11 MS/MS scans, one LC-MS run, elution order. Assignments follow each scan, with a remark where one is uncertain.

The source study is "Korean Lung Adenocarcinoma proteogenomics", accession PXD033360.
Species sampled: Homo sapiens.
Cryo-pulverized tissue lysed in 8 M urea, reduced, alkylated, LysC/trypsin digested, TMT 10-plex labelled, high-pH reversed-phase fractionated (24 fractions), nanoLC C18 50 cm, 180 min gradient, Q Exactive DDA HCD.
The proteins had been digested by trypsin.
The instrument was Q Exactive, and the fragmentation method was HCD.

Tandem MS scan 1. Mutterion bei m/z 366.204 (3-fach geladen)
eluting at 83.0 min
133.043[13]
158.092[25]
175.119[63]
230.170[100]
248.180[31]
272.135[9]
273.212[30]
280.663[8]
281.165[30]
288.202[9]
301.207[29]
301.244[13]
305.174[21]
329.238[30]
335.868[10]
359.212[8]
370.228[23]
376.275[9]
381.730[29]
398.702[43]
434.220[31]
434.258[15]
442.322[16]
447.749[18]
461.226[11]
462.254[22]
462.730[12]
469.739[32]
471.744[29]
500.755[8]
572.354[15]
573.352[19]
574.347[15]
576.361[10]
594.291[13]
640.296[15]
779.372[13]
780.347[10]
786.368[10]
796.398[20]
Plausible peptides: unknown

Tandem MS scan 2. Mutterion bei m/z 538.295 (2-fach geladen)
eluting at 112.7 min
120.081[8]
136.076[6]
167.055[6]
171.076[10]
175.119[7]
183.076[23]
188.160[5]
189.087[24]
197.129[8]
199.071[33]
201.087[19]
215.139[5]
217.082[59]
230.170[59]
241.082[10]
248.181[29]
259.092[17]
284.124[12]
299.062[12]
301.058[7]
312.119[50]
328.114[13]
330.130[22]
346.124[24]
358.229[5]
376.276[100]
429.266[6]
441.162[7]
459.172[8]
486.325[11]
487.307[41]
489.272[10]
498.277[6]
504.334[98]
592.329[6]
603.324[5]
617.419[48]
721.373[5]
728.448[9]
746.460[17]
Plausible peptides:
  [Acetyl]-ASEELQK[TMT6plex]: near certain, 99%
Matched peaks:
376.276  y1+
504.334  y2+
617.419  y3+
746.460  y4+
201.087  b2+
330.130  b3+
459.172  b4+
486.325  y2-H2O+
487.307  y2-NH3+
728.448  y4-H2O+
183.076  b2-H2O+
312.119  b3-H2O+
441.162  b4-H2O+
189.087  SE-CO internal
199.071  SE-H2O internal
217.082  SE internal
241.082  EE-H2O internal
259.092  EE internal
328.114  SEE-H2O internal
346.124  SEE internal
230.170  whole tag

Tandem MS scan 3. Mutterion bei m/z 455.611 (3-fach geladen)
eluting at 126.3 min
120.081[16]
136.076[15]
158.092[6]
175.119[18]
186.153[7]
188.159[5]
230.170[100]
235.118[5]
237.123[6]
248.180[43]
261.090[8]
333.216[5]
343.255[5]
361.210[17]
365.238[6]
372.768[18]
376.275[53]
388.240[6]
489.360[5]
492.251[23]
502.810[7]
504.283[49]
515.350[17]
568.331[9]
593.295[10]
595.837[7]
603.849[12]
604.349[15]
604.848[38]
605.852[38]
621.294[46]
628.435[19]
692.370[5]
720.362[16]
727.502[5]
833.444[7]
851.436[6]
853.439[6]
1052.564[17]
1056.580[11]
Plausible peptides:
  [TMT6plex]-MMEVLRK[TMT6plex]: very likely, 95%
Matched peaks:
376.275  y1+
372.768  y4++
502.810  y6++
361.210  b1+
492.251  b2+
621.294  b3+
720.362  b4+
833.444  b5+
515.350  y2-NH3+
628.435  y3-NH3+
727.502  y4-NH3+
333.216  a1+
593.295  a3+
692.370  a4+
230.170  whole tag

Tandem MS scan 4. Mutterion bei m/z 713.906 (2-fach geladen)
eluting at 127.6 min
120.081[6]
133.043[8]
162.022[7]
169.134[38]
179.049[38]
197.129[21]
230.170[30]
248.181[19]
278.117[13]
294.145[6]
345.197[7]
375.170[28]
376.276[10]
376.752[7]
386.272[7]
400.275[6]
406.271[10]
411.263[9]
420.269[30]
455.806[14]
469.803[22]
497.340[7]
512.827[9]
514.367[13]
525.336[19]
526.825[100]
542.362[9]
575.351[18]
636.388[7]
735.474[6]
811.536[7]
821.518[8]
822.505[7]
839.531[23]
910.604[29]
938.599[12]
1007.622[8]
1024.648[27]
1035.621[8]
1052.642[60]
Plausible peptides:
  [TMT6plex]-RGVPLSVNPVC[Carbamidomethyl]: near certain, 99%
Matched peaks:
179.049  y1+
278.117  y2+
375.170  y3+
386.272  b1+
542.362  b3+
376.752  b5++
839.531  b6+
420.269  b6++
938.599  b7+
469.803  b7++
1052.642  b8+
526.825  b8++
575.351  b9++
525.336  b3-NH3+
735.474  b5-NH3+
821.518  b6-H2O+
822.505  b6-NH3+
411.263  b6-H2O++
1035.621  b8-NH3+
514.367  a3+
811.536  a6+
910.604  a7+
1024.648  a8+
169.134  VP-CO internal
197.129  VP internal
133.043  C(cam) immonium
230.170  whole tag

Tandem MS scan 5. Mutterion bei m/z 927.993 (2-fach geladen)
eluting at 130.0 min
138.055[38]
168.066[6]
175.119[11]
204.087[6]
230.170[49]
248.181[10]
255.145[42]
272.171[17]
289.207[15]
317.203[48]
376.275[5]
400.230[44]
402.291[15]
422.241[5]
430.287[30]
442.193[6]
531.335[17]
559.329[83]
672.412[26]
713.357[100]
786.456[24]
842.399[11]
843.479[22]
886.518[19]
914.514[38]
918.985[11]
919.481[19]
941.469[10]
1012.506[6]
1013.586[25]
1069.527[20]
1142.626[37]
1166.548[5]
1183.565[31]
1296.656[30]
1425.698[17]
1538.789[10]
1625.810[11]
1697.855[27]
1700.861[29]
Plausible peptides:
  [TMT6plex]-SLELNGAVEPSEGAPR: near certain, 99%
Matched peaks:
175.119  y1+
272.171  y2+
400.230  y4+
713.357  y7+
842.399  y8+
941.469  y9+
1012.506  y10+
1069.527  y11+
1183.565  y12+
1296.656  y13+
1425.698  y14+
1538.789  y15+
317.203  b1+
430.287  b2+
559.329  b3+
672.412  b4+
786.456  b5+
843.479  b6+
914.514  b7+
1013.586  b8+
1142.626  b9+
255.145  y2-NH3+
1166.548  y12-NH3+
289.207  a1+
402.291  a2+
531.335  a3+
886.518  a7+
918.985  precursor-H2O++
919.481  precursor-NH3++
442.193  PSEGA internal
230.170  whole tag

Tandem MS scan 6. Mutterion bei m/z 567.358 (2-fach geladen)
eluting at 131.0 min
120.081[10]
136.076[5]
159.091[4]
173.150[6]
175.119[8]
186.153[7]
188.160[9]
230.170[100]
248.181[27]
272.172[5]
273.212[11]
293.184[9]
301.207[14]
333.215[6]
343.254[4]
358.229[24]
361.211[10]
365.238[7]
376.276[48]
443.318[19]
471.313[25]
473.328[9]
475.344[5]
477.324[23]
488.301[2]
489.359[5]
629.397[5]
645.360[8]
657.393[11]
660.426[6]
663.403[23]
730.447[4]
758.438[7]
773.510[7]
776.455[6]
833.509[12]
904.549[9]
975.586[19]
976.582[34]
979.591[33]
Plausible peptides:
  [TMT6plex]-MLGGLGK[TMT6plex]: long shot, 30%
  [TMT6plex]-MLGGGLK[TMT6plex]: long shot, 15%
Matched peaks (top candidate):
376.276  y1+
660.426  y5+
773.510  y6+
361.211  b1+
758.438  b6+
333.215  a1+
730.447  a6+
230.170  whole tag

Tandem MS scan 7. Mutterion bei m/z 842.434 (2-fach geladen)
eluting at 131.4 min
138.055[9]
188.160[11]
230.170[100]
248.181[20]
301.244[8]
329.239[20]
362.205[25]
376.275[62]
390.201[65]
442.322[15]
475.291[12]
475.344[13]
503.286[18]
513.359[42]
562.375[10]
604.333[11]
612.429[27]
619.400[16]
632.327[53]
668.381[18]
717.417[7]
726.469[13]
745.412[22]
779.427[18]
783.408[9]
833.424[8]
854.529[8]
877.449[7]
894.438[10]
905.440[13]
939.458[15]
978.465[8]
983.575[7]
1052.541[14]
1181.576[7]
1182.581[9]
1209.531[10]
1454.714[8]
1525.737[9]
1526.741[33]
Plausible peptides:
  [TMT6plex]-C[Carbamidomethyl]IELC[Carbamidomethyl]C[Carbamidomethyl]GSVK[TMT6plex]: near certain, 99%
Matched peaks:
376.275  y1+
475.344  y2+
562.375  y3+
619.400  y4+
779.427  y5+
939.458  y6+
1052.541  y7+
1181.576  y8+
390.201  b1+
503.286  b2+
632.327  b3+
745.412  b4+
905.440  b5+
1209.531  b8+
362.205  a1+
475.291  a2+
604.333  a3+
717.417  a4+
877.449  a5+
833.424  precursor-H2O++
230.170  whole tag
1182.581  y8+ iso1

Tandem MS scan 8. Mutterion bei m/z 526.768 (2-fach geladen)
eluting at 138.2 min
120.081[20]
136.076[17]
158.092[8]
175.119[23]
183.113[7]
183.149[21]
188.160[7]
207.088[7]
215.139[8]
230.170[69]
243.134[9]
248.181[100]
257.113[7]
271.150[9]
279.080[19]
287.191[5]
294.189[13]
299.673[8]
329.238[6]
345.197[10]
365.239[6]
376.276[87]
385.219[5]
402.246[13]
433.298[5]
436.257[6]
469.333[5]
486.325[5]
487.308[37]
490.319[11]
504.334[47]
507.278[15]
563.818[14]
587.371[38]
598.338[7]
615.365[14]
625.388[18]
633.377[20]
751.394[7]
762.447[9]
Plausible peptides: none found

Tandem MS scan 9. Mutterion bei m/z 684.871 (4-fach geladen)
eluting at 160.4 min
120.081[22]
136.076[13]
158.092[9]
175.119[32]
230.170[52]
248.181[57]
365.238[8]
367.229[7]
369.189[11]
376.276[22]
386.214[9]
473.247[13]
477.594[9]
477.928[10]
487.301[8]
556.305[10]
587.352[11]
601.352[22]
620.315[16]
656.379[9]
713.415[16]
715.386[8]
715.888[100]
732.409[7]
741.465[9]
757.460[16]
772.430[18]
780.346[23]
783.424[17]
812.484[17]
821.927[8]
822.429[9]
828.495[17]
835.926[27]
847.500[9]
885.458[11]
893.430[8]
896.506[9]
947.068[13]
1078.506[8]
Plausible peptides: unassigned

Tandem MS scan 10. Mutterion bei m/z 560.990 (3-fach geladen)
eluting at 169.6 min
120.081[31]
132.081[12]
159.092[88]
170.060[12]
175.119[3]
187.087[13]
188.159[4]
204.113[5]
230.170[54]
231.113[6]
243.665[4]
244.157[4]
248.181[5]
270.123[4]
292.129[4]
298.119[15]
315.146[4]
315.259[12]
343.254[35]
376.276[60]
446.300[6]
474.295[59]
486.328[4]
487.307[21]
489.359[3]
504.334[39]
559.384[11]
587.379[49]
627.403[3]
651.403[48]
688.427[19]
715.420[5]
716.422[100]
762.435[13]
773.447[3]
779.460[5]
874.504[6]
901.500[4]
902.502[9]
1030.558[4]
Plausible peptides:
  [TMT6plex]-LMLEWQFQK[TMT6plex]: near certain, 99%
Matched peaks:
376.276  y1+
504.334  y2+
651.403  y3+
779.460  y4+
343.254  b1+
474.295  b2+
587.379  b3+
716.422  b4+
902.502  b5+
1030.558  b6+
486.328  y2-H2O+
487.307  y2-NH3+
244.157  y2-NH3++
762.435  y4-NH3+
315.259  a1+
446.300  a2+
559.384  a3+
688.427  a4+
874.504  a5+
315.146  WQ internal
120.081  F immonium
159.092  W immonium
230.170  whole tag

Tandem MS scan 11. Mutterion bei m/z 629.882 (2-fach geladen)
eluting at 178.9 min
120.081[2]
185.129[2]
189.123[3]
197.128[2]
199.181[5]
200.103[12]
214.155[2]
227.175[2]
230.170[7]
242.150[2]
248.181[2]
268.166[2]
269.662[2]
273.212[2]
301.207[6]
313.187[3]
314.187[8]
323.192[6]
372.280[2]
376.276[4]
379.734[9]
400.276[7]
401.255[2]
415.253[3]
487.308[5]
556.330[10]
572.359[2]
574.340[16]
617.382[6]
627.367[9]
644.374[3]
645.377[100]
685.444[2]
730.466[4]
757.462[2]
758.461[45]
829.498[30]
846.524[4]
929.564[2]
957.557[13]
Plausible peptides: unidentified